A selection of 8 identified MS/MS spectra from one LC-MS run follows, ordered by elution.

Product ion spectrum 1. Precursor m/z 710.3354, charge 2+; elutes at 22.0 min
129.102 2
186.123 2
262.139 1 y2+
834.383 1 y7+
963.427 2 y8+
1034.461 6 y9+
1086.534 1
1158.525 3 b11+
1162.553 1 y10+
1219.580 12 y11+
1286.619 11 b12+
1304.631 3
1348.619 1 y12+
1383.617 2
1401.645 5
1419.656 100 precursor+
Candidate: AEGKAEEKEGEKD
Estimated confidence: near certain
Other contenders: none
Molecular formula: C57H94N16O26; Protein: Brain acid soluble protein 1 (BASP1, P80723); Residues: 62-74; Species: Homo sapiens; Order taken from the database: E7-E11

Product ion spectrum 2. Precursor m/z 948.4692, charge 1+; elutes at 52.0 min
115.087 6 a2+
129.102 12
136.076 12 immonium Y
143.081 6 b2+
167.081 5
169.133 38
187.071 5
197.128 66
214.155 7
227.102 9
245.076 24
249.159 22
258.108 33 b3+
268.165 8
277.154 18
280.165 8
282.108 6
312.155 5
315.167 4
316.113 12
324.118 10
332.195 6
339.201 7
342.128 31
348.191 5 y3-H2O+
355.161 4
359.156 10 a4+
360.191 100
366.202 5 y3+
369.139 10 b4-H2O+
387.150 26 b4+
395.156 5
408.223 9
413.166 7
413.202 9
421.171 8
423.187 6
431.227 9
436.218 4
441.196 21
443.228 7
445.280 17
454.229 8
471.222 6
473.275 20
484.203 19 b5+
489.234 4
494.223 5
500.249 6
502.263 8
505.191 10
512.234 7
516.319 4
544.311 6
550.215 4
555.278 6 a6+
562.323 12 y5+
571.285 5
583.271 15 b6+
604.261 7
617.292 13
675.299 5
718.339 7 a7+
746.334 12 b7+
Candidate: AADEPVYIA
Estimated confidence: near certain
Other contenders: none
Molecular formula: C43H65N9O15; Protein: Heterogeneous nuclear ribonucleoprotein L-like (HNRNPLL, Q8WVV9); Residues: 131-139; Species: Homo sapiens; Order taken from the database: I8-A9

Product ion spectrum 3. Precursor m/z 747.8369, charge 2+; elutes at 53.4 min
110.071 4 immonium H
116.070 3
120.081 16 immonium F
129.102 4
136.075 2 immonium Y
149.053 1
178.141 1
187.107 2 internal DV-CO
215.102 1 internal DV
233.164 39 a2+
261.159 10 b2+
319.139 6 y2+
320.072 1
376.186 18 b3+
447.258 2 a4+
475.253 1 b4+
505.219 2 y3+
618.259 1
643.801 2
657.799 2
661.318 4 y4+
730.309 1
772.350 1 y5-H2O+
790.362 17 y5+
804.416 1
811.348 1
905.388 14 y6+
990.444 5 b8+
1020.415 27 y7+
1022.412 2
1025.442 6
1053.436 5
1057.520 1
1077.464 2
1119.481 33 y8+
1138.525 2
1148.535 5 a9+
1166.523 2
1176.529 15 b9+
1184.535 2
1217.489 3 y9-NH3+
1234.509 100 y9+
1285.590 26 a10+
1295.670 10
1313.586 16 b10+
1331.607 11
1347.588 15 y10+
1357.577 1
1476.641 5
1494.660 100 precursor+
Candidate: FIDVDDERWHY
Estimated confidence: near certain
Other contenders: none
Molecular formula: C69H91N17O21; Protein: Histone acetyltransferase type B catalytic subunit (HAT1, O14929); Residues: 191-201; Species: Homo sapiens; Order taken from the database: none

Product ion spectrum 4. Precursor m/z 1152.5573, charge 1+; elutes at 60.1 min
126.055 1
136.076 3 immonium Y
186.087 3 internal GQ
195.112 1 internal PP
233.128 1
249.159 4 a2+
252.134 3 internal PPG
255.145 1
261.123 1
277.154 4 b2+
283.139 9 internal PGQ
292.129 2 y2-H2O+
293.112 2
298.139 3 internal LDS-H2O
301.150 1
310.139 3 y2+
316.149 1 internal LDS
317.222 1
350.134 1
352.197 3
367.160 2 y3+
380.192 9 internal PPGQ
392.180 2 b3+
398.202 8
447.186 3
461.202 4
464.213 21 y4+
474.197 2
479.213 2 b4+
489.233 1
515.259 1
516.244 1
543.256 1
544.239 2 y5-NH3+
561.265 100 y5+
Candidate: YLDSIPPGQY
Estimated confidence: near certain
Other contenders: none
Molecular formula: C54H77N11O17; Protein: Cyclin-dependent kinase 1 (CDK1, P06493); Residues: 90-99; Species: Homo sapiens; Order taken from the database: Y1-L2, Q9-Y10

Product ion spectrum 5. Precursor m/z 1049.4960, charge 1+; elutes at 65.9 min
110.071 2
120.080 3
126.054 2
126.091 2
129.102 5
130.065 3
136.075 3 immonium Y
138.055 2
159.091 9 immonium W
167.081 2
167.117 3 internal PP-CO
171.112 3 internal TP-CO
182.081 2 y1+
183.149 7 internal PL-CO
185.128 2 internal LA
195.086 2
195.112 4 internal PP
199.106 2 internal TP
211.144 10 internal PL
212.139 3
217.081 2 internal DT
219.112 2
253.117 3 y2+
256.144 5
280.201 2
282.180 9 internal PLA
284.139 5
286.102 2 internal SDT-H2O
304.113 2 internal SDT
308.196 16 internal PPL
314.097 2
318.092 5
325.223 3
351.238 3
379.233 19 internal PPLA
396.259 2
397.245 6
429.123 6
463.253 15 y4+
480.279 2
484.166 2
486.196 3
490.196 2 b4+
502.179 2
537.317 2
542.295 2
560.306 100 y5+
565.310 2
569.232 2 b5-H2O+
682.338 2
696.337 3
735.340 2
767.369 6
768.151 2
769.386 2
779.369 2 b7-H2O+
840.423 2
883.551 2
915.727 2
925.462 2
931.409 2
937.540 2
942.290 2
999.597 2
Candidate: WSDTPPLAY
Estimated confidence: very likely
Other contenders: none
Molecular formula: C50H68N10O15; Protein: L-fucose kinase (FCSK, Q8N0W3); Residues: 721-729; Species: Homo sapiens; Order taken from the database: W1-T4, P6-L7

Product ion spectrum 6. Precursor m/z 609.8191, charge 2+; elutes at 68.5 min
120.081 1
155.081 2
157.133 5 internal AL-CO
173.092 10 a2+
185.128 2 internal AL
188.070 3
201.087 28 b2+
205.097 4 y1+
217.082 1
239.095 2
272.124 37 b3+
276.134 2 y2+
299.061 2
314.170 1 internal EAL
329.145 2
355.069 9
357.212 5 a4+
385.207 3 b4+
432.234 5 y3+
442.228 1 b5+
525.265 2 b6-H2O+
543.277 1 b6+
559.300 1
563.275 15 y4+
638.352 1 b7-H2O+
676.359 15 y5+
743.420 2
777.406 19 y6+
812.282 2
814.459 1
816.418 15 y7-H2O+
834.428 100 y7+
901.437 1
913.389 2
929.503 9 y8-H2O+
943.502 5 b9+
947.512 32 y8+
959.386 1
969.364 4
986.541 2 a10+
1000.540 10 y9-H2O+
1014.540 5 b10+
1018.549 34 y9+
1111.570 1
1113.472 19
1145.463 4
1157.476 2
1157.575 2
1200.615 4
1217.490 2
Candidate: AEALGTLMRAW
Estimated confidence: near certain
Other contenders: none
Molecular formula: C54H87N15O15S; Protein: D-3-phosphoglycerate dehydrogenase (PHGDH, O43175); Residues: 336-346; Species: Homo sapiens; Order taken from the database: A1-E2

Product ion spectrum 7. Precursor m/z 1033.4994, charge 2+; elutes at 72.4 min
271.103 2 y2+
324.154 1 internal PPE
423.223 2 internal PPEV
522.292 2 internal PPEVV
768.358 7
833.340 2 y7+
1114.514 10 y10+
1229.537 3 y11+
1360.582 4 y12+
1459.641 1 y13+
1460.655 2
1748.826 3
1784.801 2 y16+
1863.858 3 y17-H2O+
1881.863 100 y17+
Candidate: LAPPEVVMDPALAAQYEHD
Estimated confidence: very likely
Other contenders: none
Molecular formula: C92H140N22O30S; Protein: GTP-binding nuclear protein Ran (RAN, P62826); Residues: 182-200; Species: Homo sapiens; Order taken from the database: L1-A2, P4-V6, P10-L12, A13-E17, H18-D19

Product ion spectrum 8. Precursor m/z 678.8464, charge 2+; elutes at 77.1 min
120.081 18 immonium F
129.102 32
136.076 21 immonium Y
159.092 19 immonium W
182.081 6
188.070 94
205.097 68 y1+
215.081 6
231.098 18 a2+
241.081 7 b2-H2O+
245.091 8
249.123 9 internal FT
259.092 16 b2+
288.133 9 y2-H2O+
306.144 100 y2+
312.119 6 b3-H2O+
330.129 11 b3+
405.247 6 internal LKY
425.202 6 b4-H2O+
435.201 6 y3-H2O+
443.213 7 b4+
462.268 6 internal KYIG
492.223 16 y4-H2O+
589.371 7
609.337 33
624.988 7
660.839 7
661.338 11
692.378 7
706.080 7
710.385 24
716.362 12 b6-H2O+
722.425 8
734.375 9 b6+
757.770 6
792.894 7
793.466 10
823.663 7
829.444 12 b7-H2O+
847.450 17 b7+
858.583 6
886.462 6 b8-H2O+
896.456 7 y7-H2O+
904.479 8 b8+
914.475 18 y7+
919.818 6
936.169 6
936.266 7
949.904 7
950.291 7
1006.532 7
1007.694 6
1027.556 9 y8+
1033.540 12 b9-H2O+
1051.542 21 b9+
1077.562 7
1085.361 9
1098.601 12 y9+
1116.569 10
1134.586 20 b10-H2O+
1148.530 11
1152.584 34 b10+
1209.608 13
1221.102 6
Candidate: EEALKYIGFTW
Estimated confidence: near certain
Other contenders: none
Molecular formula: C66H93N13O18; Protein: Intraflagellar transport protein 57 homolog (IFT57, Q9NWB7); Residues: 153-163; Species: Homo sapiens; Order taken from the database: K5-Y6

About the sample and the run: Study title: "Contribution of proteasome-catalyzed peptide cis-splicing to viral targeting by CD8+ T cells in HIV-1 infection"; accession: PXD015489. Biological source: Homo sapiens. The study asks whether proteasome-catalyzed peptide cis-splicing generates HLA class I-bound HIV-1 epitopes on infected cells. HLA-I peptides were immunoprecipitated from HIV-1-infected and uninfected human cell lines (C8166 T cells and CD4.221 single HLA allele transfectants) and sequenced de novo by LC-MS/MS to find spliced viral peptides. Cells lysed, HLA-I complexes immunoprecipitated with W6/32, peptides acid-eluted, RP-HPLC fractionated (odd/even pools without beta2-microglobulin), label-free LC-MS/MS on Orbitrap Fusion Lumos with de novo sequencing. Sample details: strain: C8166; material: T cell line cells; treatment: uninfected; extract: HLA class I-bound peptides (W6/32 immunoprecipitation). No protease was added before measurement. Source instrument: Orbitrap Fusion Lumos.